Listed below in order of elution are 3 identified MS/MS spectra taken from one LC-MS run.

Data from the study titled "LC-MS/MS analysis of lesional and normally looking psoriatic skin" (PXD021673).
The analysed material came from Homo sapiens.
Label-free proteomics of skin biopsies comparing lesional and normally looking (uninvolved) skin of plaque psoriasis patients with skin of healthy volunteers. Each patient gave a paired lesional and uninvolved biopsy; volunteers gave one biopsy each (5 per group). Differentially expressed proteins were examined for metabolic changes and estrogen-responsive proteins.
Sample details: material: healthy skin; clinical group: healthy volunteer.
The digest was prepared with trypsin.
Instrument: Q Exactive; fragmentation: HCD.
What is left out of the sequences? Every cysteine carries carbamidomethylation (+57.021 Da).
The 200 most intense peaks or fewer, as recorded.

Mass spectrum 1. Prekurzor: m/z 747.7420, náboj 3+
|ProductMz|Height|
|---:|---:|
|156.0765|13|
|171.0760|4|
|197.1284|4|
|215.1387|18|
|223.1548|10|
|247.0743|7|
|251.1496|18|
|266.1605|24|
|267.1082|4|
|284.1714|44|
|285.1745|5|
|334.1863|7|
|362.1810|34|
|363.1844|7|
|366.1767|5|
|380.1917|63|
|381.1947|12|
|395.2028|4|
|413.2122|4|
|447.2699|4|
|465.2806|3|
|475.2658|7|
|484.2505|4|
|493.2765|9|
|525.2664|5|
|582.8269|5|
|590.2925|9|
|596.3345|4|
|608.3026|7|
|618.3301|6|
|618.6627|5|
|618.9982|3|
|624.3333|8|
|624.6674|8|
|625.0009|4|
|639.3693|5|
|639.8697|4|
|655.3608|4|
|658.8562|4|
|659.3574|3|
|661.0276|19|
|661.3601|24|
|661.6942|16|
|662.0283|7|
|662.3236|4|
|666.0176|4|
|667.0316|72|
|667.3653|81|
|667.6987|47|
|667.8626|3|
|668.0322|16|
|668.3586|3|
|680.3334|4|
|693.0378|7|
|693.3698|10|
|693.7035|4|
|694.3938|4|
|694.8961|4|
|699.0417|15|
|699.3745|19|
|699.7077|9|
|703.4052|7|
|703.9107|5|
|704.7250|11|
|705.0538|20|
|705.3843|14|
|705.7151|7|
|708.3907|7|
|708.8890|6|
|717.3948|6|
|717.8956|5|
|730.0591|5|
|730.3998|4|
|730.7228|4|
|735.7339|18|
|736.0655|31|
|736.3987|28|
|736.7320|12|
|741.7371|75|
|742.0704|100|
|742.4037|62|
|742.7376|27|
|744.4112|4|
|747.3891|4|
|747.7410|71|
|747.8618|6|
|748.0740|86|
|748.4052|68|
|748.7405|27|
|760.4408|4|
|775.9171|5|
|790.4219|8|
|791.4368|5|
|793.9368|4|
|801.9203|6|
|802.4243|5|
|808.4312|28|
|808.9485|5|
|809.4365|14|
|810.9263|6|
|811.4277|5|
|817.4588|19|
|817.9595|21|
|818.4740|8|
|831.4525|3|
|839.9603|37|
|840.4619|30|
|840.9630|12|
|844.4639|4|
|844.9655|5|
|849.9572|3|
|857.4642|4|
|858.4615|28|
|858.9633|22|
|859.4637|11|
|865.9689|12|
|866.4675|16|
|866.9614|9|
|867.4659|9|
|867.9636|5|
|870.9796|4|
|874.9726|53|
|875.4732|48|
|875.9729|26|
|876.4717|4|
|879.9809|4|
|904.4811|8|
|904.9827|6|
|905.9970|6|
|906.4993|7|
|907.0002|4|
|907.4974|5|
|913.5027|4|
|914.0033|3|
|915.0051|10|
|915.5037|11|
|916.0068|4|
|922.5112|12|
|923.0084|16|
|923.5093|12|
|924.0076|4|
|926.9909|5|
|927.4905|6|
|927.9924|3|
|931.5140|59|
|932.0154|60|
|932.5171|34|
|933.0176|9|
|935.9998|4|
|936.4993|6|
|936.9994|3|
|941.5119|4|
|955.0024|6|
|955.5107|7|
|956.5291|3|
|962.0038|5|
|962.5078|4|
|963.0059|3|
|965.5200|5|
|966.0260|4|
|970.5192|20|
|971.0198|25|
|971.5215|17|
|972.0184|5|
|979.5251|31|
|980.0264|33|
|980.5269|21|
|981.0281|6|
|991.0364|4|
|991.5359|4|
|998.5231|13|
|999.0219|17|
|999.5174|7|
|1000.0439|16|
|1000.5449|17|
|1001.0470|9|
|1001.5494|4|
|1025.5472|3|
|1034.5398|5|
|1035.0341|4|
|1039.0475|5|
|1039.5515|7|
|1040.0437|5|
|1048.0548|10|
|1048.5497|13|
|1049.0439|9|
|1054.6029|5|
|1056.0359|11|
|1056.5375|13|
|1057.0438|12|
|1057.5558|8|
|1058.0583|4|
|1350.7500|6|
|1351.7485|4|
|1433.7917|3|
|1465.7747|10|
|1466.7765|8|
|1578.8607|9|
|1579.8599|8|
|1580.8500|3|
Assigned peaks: 742.0704 is precursor-H2O+++ 13C; 748.0740 is precursor+++ 13C; 667.3653 is y(18)+++ 13C; 741.7371 is precursor-H2O+++; 667.0316 is y(18)+++; 747.7410 is precursor+++; 748.4052 is precursor+++ 13C2; 380.1917 is b(3); 742.4037 is precursor-H2O+++ 13C2; 932.0154 is y(17)++ 13C; 931.5140 is y(17)++; 874.9726 is y(16)++; 875.4732 is y(16)++ 13C; 667.6987 is y(18)+++ 13C2; 284.1714 is y(2); 362.1810 is b(3)-H2O; 932.5171 is y(17)++ 13C2; 980.0264 is b(18)++ 13C; 979.5251 is b(18)++; 808.4312 is y(8); 748.7405 is precursor+++ 13C3; 742.7376 is precursor-H2O+++ 13C3; 875.9729 is y(16)++ 13C2; 971.0198 is b(18)-H2O++ 13C; 266.1605 is y(2)-H2O; 817.9595 is y(15)++ 13C; 980.5269 is b(18)++ 13C2; 970.5192 is b(18)-H2O++; 705.0538 is y(19)+++ 13C; 817.4588 is y(15)++; 215.1387 is a(2); 251.1496 is internal LH; 971.5215 is b(18)-H2O++ 13C2; 1000.5449 is y(18)++ 13C; 923.0084 is y(17)-NH3++; 1000.0439 is y(18)++; 668.0322 is y(18)+++ 13C3; 866.4675 is y(16)-NH3++; 809.4365 is y(8) 13C; 705.3843 is y(19)+++ 13C2; 1048.5497 is b(19)++ 13C; 865.9689 is y(16)-H2O++; 922.5112 is y(17)-H2O++; 923.5093 is y(17)-NH3++ 13C; 381.1947 is b(3) 13C; 704.7250 is y(19)+++; 915.5037 is b(17)++ 13C; 1048.0548 is b(19)++; 915.0051 is b(17)++; 693.3698 is y(7)-H2O; 223.1548 is internal LH-CO; 866.9614 is y(16)-NH3++ 13C; 493.2765 is b(4); 867.4659 is y(16)-NH3++ 13C2; 590.2925 is b(5)-H2O; 1001.0470 is y(18)++ 13C2; 933.0176 is y(17)++ 13C3; 1049.0439 is b(19)++ 13C2; 790.4219 is y(8)-H2O; 705.7151 is y(19)+++ 13C3; 608.3026 is b(5); 708.3907 is b(12)-H2O++; 1039.5515 is b(19)-H2O++ 13C; 906.4993 is b(17)-H2O++ 13C; 363.1844 is b(3)-H2O 13C; 475.2658 is b(4)-H2O; 717.3948 is b(12)++; 905.9970 is b(17)-H2O++; 708.8890 is b(12)-H2O++ 13C; 981.0281 is b(18)++ 13C3; 525.2664 is internal PGGLAE; 808.9485 is y(15)-NH3++; 867.9636 is y(16)-NH3++ 13C3; 285.1745 is y(2) 13C; 1039.0475 is b(19)-H2O++; 972.0184 is b(18)-H2O++ 13C3; 907.4974 is b(17)-H2O++ 13C3; 717.8956 is b(12)++ 13C; 366.1767 is internal HLD; 582.8269 is y(11)++; 639.3693 is y(12)++; 924.0076 is y(17)-NH3++ 13C2; 916.0068 is b(17)++ 13C2; 876.4717 is y(16)++ 13C3; 694.8961 is y(13)-NH3++; 413.2122 is y(3); 395.2028 is y(3)-H2O; 991.5359 is y(18)-H2O++ 13C; 267.1082 is internal EH; 870.9796 is b(16)-NH3++; 907.0002 is b(17)-H2O++ 13C2; 484.2505 is y(4); 760.4408 is y(14)++; 1001.5494 is y(18)++ 13C3; 658.8562 is b(11)-H2O++; 991.0364 is y(18)-H2O++; 639.8697 is y(12)++ 13C; 197.1284 is internal VP; 659.3574 is b(11)-H2O++ 13C; 1433.7917 is b(12); 465.2806 is a(4)
Assignment: ELHLDNNKLTRVPGGLAEHK
Chance of being right: 0.99
Bonds covered: 13 of 19

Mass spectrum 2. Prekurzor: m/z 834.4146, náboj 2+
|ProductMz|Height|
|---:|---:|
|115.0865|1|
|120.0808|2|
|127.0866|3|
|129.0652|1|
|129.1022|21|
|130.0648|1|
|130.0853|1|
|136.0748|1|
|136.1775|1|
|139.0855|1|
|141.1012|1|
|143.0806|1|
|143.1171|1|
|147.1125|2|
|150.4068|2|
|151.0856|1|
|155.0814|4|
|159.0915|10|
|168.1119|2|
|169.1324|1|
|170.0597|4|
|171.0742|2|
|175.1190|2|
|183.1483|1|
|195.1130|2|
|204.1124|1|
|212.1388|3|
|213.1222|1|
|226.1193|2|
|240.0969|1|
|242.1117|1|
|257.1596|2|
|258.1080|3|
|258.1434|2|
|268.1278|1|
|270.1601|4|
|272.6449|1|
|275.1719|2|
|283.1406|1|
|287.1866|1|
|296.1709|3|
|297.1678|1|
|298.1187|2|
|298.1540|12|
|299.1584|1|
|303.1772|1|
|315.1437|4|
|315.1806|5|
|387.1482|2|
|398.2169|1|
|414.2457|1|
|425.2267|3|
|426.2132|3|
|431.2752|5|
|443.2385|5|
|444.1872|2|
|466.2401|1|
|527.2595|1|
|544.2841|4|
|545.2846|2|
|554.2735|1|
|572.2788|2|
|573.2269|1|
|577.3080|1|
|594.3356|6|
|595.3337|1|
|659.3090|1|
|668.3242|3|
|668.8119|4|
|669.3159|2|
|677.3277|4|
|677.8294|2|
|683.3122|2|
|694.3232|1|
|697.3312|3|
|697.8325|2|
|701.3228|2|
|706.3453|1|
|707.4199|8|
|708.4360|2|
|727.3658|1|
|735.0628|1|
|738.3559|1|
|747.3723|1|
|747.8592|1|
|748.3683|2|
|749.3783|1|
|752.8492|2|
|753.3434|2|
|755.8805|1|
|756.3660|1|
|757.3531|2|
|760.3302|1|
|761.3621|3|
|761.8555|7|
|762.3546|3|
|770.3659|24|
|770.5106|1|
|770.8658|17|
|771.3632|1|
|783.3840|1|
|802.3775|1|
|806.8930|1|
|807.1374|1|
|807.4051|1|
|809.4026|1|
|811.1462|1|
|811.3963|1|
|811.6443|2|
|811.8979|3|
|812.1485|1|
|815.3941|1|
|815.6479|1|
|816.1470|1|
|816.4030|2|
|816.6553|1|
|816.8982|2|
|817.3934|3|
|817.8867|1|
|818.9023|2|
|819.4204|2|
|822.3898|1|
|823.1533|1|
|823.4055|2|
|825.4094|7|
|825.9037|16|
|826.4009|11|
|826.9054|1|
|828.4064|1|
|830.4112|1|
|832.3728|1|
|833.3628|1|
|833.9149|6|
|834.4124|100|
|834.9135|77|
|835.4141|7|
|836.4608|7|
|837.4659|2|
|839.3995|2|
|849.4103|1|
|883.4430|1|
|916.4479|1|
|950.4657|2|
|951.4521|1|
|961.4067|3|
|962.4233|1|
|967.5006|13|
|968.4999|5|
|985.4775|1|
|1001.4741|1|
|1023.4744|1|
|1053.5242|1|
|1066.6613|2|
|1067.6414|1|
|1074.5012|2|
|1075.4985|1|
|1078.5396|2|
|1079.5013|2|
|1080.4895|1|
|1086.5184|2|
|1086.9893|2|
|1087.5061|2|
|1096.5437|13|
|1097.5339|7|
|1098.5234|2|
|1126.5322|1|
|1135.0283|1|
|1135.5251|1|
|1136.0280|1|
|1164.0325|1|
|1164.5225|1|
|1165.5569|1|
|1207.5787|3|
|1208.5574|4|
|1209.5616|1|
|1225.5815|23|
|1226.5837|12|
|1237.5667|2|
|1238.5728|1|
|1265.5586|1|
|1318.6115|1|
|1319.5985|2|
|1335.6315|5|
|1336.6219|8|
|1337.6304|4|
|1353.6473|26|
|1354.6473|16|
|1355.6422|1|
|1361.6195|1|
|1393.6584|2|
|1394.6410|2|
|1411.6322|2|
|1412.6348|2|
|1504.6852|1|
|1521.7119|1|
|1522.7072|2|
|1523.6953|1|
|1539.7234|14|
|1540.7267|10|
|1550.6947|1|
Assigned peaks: 834.4124 is precursor++; 834.9135 is precursor++ 13C; 1353.6473 is y(10); 770.3659 is y(11)++; 1225.5815 is y(9); 129.1022 is y(1)-H2O; 770.8658 is y(11)++ 13C; 1354.6473 is y(10) 13C; 825.9037 is precursor-NH3++; 1539.7234 is y(11); 1096.5437 is y(8); 967.5006 is y(7); 1226.5837 is y(9) 13C; 298.1540 is b(2)-NH3; 826.4009 is precursor-NH3++ 13C; 1540.7267 is y(11) 13C; 159.0915 is immonium W; 1336.6219 is y(10)-NH3; 707.4199 is y(5); 836.4608 is y(6); 825.4094 is precursor-H2O++; 761.8555 is y(11)-NH3++; 835.4141 is precursor++ 13C2; 594.3356 is y(4); 315.1806 is b(2); 968.4999 is y(7) 13C; 431.2752 is y(3); 443.2385 is b(3); 1335.6315 is y(10)-H2O; 544.2841 is a(4); 668.8119 is y(10)-NH3++; 315.1437 is internal WQ; 677.3277 is y(10)++; 1337.6304 is y(10)-NH3 13C; 1208.5574 is y(9)-NH3; 761.3621 is b(11)++; 697.3312 is b(10)++; 762.3546 is y(11)-NH3++ 13C; 668.3242 is y(10)-H2O++; 425.2267 is b(3)-H2O; 961.4067 is b(7); 1207.5787 is y(9)-H2O; 258.1080 is internal QE; 426.2132 is b(3)-NH3; 1393.6584 is b(10); 677.8294 is y(10)++ 13C; 697.8325 is b(10)++ 13C; 950.4657 is y(7)-NH3; 837.4659 is y(6) 13C; 147.1125 is y(1); 1078.5396 is y(8)-H2O; 701.3228 is b(5); 444.1872 is internal WQE; 1522.7072 is y(11)-NH3; 1074.5012 is b(8); 669.3159 is y(10)-NH3++ 13C; 683.3122 is b(5)-H2O; 275.1719 is y(2); 387.1482 is internal QEE; 1237.5667 is b(9); 545.2846 is a(4) 13C; 257.1596 is y(2)-H2O; 752.8492 is b(11)-NH3++; 258.1434 is y(2)-NH3; 572.2788 is b(4); 595.3337 is y(4) 13C; 832.3728 is b(6); 1209.5616 is a(9); 554.2735 is b(4)-H2O; 1075.4985 is b(8) 13C; 297.1678 is b(2)-H2O; 826.9054 is precursor-NH3++ 13C2; 299.1584 is b(2)-NH3 13C; 771.3632 is y(11)++ 13C2; 1504.6852 is b(11)-NH3; 577.3080 is y(4)-NH3; 1355.6422 is y(10) 13C2; 136.0748 is immonium Y; 240.0969 is internal QE-H2O; 1521.7119 is b(11); 130.0853 is y(1)-NH3; 1238.5728 is b(9) 13C; 287.1866 is a(2); 573.2269 is internal WQEE; 414.2457 is y(3)-NH3
Assignment: KWQEEMELYRQK
Chance of being right: 0.99
Bonds covered: 11 of 11

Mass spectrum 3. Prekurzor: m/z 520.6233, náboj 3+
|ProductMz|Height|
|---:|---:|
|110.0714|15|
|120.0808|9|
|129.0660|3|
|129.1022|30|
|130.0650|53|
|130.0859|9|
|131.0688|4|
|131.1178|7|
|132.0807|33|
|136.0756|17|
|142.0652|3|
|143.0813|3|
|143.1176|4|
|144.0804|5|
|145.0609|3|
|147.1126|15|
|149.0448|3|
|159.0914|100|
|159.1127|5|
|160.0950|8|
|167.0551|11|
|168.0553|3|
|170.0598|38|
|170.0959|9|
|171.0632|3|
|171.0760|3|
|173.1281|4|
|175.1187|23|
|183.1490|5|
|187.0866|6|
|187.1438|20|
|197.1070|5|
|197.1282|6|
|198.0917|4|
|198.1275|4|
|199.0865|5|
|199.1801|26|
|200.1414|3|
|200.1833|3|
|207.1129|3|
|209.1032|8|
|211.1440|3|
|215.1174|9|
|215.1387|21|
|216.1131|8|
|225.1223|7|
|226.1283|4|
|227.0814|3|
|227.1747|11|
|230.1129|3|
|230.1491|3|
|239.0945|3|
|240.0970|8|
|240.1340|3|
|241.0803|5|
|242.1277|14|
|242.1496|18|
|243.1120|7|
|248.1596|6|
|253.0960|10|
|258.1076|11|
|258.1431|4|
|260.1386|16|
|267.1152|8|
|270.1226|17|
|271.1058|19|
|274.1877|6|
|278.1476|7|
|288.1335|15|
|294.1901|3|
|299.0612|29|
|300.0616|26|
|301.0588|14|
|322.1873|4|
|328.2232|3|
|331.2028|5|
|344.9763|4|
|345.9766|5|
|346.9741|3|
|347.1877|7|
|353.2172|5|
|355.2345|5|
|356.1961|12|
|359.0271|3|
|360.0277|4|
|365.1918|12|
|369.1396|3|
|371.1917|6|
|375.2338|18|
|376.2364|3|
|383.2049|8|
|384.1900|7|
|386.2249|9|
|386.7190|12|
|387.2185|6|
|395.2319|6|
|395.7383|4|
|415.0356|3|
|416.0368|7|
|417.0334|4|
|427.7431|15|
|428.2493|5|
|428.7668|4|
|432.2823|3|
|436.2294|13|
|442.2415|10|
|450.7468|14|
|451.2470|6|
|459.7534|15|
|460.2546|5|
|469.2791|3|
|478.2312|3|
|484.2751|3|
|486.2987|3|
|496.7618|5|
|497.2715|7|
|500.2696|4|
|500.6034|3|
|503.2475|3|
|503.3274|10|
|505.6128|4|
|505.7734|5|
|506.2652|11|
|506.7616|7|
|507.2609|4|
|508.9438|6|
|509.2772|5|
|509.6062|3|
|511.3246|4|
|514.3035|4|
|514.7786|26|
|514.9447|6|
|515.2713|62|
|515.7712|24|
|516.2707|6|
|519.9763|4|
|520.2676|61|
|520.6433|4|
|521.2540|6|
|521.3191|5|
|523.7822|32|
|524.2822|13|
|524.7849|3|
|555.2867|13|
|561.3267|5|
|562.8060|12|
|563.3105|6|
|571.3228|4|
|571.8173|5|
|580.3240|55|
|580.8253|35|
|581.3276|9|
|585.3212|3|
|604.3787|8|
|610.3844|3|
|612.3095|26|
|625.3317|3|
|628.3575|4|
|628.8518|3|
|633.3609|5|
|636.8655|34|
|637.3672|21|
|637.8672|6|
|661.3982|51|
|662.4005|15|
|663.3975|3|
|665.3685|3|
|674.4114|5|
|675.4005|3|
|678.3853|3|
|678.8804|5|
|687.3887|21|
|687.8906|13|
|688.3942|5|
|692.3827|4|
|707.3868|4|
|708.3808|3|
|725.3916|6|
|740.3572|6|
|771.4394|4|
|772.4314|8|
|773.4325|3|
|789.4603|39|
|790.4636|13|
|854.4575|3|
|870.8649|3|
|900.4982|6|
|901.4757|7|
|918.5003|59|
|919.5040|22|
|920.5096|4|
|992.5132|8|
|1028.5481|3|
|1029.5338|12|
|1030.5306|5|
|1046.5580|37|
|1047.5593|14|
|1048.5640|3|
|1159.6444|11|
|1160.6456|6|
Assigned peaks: 159.0914 is immonium W; 515.2713 is y(9)-NH3++; 918.5003 is y(8); 580.3240 is y(10)++; 661.3982 is y(6); 789.4603 is y(7); 1046.5580 is y(9); 580.8253 is y(10)++ 13C; 636.8655 is y(11)++; 523.7822 is y(9)++; 514.7786 is y(9)-H2O++; 199.1801 is internal LL-CO; 515.7712 is y(9)-NH3++ 13C; 175.1187 is y(1); 919.5040 is y(8) 13C; 215.1387 is internal TL; 637.3672 is y(11)++ 13C; 687.3887 is y(12)++; 187.1438 is internal TL-CO; 242.1496 is internal LQ; 375.2338 is y(3); 270.1226 is b(2)-H2O; 260.1386 is a(2); 459.7534 is y(8)++; 288.1335 is b(2); 662.4005 is y(6) 13C; 450.7468 is y(8)-H2O++; 1047.5593 is y(9) 13C; 790.4636 is y(7) 13C; 524.2822 is y(9)++ 13C; 687.8906 is y(12)++ 13C; 1029.5338 is y(9)-NH3; 386.7190 is y(7)-NH3++; 1159.6444 is y(10); 227.1747 is internal LL; 258.1076 is internal QE; 503.3274 is y(4); 386.2249 is y(7)-H2O++; 581.3276 is y(10)++ 13C2; 160.0950 is immonium W 13C; 604.3787 is y(5); 772.4314 is y(7)-NH3; 240.0970 is internal QE-H2O; 383.2049 is b(3)-H2O; 901.4757 is y(8)-NH3; 395.2319 is y(7)++; 451.2470 is y(8)-H2O++ 13C; 274.1877 is y(2); 516.2707 is y(9)-NH3++ 13C2; 514.9447 is precursor-NH3+++; 387.2185 is y(10)+++; 637.8672 is y(11)++ 13C2; 197.1282 is internal TL-H2O; 1160.6456 is y(10) 13C; 371.1917 is internal LQE; 331.2028 is y(6)++; 1030.5306 is y(9)-NH3 13C; 460.2546 is y(8)++ 13C; 355.2345 is internal LLQ; 688.3942 is y(12)++ 13C2; 678.8804 is y(12)-NH3++; 628.3575 is y(11)-NH3++; 920.5096 is y(8) 13C2; 771.4394 is y(7)-H2O; 514.3035 is b(4); 571.3228 is y(10)-H2O++; 230.1129 is internal QE-CO; 773.4325 is y(7)-NH3 13C; 678.3853 is y(12)-H2O++; 1028.5481 is y(9)-H2O; 484.2751 is internal LLQE; 1048.5640 is y(9) 13C2; 376.2364 is y(3) 13C; 524.7849 is y(9)++ 13C2; 200.1833 is internal LL-CO 13C; 625.3317 is b(5)-NH3; 328.2232 is internal TLL; 230.1491 is internal TK; 486.2987 is y(4)-NH3
Assignment: WTLLQEQGTKTVR
Chance of being right: 0.99
Bonds covered: 12 of 12